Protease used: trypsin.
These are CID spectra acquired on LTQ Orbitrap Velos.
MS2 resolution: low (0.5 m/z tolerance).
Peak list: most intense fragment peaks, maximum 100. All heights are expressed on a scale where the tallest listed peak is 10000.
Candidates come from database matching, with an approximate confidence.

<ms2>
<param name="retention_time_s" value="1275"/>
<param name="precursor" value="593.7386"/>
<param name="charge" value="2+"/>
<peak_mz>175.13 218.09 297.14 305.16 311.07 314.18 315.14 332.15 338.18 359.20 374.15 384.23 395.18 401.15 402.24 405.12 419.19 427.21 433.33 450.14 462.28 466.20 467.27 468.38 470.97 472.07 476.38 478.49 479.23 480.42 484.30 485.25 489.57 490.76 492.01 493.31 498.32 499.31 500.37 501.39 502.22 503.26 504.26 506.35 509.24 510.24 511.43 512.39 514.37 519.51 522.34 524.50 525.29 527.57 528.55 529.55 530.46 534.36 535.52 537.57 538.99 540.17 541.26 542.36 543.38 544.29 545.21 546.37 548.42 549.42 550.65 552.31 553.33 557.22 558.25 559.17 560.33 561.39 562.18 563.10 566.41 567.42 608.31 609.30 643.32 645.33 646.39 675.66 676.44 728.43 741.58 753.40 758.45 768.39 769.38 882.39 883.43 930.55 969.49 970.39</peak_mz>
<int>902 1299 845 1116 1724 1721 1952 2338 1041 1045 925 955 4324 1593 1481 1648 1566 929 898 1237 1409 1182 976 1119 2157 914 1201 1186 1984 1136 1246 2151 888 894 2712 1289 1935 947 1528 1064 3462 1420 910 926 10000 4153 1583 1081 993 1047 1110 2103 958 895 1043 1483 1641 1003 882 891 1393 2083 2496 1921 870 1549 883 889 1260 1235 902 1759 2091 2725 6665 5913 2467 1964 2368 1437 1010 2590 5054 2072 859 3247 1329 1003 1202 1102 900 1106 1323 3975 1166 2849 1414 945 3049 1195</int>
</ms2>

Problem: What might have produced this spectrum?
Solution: C(cam)GSNC(cam)VNGYR
P(correct): 99%

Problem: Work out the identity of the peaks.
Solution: 175.13 = y1+ | 218.09 = b2+ | 305.16 = b3+ | 338.18 = y2+ | 395.18 = y3+ | 401.15 = b4-H2O+ | 419.19 = b4+ | 509.24 = y4+ | 510.24 = y4+ M+1 | 562.18 = b5-NH3+ | 608.31 = y5+ | 609.30 = y5+ M+1 | 768.39 = y6+ | 769.38 = y6+ M+1 | 882.39 = y7+ | 883.43 = y7+ M+1 | 969.49 = y8+ | 970.39 = y8+ M+1

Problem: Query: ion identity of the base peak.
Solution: The m/z 509.24 peak is y4+, meaning the last 4 residues (NGYR), charge 1+.